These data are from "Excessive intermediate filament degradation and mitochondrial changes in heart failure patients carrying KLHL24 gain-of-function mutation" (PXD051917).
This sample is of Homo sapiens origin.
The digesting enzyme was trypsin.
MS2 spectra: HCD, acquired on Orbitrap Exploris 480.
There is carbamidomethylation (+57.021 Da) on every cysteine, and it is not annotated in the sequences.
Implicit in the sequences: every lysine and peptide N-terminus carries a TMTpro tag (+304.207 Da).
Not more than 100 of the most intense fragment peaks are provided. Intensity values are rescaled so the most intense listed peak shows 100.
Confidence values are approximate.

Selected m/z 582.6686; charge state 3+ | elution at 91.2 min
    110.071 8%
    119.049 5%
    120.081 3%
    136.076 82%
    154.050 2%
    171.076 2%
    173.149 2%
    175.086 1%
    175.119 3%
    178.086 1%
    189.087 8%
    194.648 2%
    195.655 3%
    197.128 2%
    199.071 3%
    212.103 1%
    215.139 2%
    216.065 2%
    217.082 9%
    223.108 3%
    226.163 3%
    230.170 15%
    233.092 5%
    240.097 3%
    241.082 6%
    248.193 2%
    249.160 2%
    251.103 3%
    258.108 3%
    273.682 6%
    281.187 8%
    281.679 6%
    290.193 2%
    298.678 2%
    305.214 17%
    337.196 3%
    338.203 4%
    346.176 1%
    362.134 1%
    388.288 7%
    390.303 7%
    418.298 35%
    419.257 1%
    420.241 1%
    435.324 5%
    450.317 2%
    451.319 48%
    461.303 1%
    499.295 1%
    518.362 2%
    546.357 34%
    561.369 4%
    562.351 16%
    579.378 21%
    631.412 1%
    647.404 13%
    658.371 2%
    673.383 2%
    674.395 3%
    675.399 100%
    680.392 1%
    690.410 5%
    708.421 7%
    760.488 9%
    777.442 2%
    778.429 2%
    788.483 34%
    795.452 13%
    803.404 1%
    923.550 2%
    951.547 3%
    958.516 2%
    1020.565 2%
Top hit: LQELYSEQK - secure
Modified residues: only the fixed ones
Cleavages seen: 8 of 8
Species: Homo sapiens
Order taken from the database: none
Peak assignments: [(136.076, "imm Y"), (189.087, "SE-28 internal"), (199.071, "SE-18 internal"), (217.082, "SE internal"), (223.108, "YS-28 internal"), (226.163, "y1(2+)"), (233.092, "YS-18 internal"), (240.097, "QE-18 internal"), (251.103, "YS internal"), (258.108, "QE internal"), (281.679, "y2-17(2+)"), (290.193, "y2(2+)"), (305.214, "cleaved tag"), (390.303, "a1"), (418.298, "b1"), (451.319, "y1"), (518.362, "a2"), (546.357, "b2"), (561.369, "y2-18"), (562.351, "y2-17"), (579.378, "y2"), (647.404, "a3"), (658.371, "b3-17"), (675.399, "b3"), (690.410, "y3-18"), (708.421, "y3"), (760.488, "a4"), (777.442, "y4-18"), (778.429, "y4-17"), (788.483, "b4"), (795.452, "y4"), (923.550, "a5"), (951.547, "b5"), (958.516, "y5"), (1020.565, "b6-18")]